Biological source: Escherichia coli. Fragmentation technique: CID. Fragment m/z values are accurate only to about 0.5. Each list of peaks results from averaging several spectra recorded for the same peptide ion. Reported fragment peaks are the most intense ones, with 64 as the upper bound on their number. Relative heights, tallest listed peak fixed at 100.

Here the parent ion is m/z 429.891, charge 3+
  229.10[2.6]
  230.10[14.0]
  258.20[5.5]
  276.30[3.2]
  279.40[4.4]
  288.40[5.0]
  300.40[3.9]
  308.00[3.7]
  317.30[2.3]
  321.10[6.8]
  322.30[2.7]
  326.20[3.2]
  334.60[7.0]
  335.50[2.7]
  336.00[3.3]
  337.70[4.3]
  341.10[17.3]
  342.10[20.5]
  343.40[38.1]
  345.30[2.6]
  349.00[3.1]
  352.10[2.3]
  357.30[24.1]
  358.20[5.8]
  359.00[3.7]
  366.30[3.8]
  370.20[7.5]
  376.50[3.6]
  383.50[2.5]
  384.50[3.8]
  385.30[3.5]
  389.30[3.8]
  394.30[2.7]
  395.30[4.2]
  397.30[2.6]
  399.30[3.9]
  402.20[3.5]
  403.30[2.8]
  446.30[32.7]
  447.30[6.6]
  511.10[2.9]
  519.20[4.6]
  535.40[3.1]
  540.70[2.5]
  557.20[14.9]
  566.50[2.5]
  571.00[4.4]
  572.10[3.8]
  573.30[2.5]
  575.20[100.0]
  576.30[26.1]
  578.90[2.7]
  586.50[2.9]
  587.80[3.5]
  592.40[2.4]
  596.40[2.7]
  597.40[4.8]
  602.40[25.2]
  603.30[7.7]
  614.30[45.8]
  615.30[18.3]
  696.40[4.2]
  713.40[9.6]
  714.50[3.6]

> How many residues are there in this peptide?
11 residues.

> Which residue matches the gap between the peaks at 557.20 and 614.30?
Here the gap is 57.10, a match for glycine (G) with its residue mass of 57.02.

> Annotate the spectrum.
575.20 → y5
614.30 → b5
446.30 → y4
576.30 → y5 M+1
357.30 → b6 2+ or y7-H2O 2+
615.30 → b5 M+1
557.20 → b4
713.40 → b6
447.30 → y4 M+1
258.20 → y2-H2O
389.30 → y3
714.50 → b6 M+1

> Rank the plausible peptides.
LWEQGVEGIEK
Reliability: high

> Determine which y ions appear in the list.
y3, y4 and y5.

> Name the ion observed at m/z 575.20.
m/z 575.20: y5, the last 5 residues (EGIEK), charge 1+.

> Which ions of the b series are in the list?
b4, b5 and b6.

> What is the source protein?
Phosphoadenosine 5'-phosphosulfate reductase (cysH, P17854), residues 120 to 130.